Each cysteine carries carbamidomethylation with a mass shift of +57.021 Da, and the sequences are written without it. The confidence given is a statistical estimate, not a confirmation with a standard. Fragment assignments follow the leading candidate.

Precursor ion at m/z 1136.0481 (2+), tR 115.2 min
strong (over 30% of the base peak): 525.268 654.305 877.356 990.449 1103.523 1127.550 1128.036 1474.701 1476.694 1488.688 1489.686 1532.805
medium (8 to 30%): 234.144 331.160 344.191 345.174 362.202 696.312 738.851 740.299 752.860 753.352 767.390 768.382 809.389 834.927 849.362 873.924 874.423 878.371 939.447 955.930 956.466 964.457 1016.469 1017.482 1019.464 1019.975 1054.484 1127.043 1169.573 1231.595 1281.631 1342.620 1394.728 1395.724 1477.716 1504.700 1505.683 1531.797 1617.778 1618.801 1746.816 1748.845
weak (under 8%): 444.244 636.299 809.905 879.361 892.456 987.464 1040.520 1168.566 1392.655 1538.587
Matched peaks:
mz,ion
234.144,y2
362.202,y3
525.268,y4
654.305,y5
767.390,y6
1040.520,y8
1168.566,y9
1281.631,y10
1394.728,y11
1531.797,y12
834.927,y13^2
956.466,y15^2
740.299,b6
877.356,b7
990.449,b8
1103.523,b9
1231.595,b10
696.312,b11^2
1504.700,b12
752.860,b12^2
1617.778,b13
809.389,b13^2
1746.816,b14
873.924,b14^2
1019.464,b16^2
344.191,y3-H2O
345.174,y3-NH3
636.299,y5-H2O
1054.484,b17-NH3^2
849.362,a7
1476.694,a12
1127.043,parent-H2O^2
1127.550,parent-NH3^2
874.423,b14^2 isotope
1169.573,y9 isotope
1395.724,y11 isotope
1532.805,y12 isotope
Leading candidate: MLDENHHLIQCILEYQSK, almost certain
Molecular formula: C98H155N27O31S2
Precursor mass error: -0.3 ppm
Bond coverage: 13 of 17
Protein: Calcium-responsive transactivator (SS18L1, O75177)
Protein's organism: Homo sapiens
Precursor neutral mass: 2270.082 Da
Stretches of unproven order: M1-D3, E4-N5, S17-K18

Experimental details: The sample comes from Homo sapiens. Sample details: strain: K562; treatment: none (nuclear proteome); extract: nuclear extract, FASP digest; method: label-free, SAX fractionation; fraction: SAX pH 4. The protease here was trypsin. Fragmentation method: HCD.